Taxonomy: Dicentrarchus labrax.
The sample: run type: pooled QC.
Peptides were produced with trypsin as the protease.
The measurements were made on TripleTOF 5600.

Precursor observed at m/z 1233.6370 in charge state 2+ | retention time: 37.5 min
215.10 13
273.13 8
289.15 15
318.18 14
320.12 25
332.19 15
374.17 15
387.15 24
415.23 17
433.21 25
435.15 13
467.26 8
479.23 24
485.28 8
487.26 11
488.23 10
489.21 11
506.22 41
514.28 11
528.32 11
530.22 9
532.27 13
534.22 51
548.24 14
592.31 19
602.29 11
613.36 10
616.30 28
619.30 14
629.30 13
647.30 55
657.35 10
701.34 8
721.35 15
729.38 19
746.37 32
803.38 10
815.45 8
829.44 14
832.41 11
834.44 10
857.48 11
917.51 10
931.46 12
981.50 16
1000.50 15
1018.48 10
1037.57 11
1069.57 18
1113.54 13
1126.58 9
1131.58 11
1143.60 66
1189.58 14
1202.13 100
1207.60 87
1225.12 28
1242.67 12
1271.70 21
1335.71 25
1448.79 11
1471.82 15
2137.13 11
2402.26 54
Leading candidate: DVDGFLVGGASLKPEFIEIM[+15.9949]NAK
Assignment confidence: 99%
Other possibilities: n/a
PTMs: oxidation on M20 | Formula: C111H176N26O35S | Share of listed intensity explained: 65% | Bond coverage: 17 of 22 | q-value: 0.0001 | Source protein: Triosephosphate isomerase (tpi1b, A0A8P4KHR7) | Residues: 228-250 | Precursor neutral mass: 2465.259 Da
Annotated peaks:
mz,ion
1207.60,y10
1143.60,y10-CH4SO
647.30,b6
534.22,b5
506.22,a5
746.37,b7
1225.12,prec-NH3^2+
433.21,internal DGFL
320.12,internal DGF
1335.71,y11
387.15,b4
479.23,y4
1271.70,y11-CH4SO
592.31,y5
729.38,internal PEFIEI
981.50,y8
721.35,y6
332.19,y3
374.17,internal PEF
1471.82,y13-CH4SO
1189.58,y10-H2O
318.18,internal GFL
619.30,a6
1113.54,b12-H2O
215.10,b2
629.30,b6-H2O
931.46,b10
2137.13,y20
528.32,y5-CH4SO
1131.58,b12
1448.79,y12
487.26,internal PEFI
803.38,b8
1018.48,b11
657.35,y6-CH4SO
834.44,y7
917.51,y8-CH4SO
1126.58,y21^2+